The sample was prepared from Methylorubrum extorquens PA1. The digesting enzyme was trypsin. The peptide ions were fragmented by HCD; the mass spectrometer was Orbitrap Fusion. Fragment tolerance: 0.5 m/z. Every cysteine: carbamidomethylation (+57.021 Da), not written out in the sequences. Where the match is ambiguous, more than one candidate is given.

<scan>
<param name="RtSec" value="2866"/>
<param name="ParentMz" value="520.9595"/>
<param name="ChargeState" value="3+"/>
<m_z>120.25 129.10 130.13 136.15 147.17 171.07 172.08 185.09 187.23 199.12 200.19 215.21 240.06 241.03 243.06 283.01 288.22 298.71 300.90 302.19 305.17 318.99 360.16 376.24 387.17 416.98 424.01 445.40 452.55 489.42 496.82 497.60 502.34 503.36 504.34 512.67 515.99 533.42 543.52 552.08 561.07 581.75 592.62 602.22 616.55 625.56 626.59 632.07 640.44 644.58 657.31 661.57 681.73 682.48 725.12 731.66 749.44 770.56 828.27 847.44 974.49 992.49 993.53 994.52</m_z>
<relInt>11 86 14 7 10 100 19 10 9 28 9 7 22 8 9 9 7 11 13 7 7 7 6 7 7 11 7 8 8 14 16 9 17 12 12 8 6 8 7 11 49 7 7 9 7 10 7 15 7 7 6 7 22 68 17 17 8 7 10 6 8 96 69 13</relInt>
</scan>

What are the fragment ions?
147.17 (y(1)), 305.17 (y(3)), 376.24 (y(4)), 489.42 (y(5)), 992.49 (y(10)), 496.82 (y(10)++), 561.07 (y(11)++), 625.56 (y(12)++), 681.73 (y(13)++), 731.66 (y(14)++), 199.12 (b(2)), 129.10 (y(1)-H2O), 288.22 (y(3)-NH3), 974.49 (y(10)-H2O), 171.07 (a(2)), 120.25 (F immonium), 993.53 (y(10) isotope)

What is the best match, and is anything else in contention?
VVIEKPFGSDLASAK
Confidence: very strong, 99%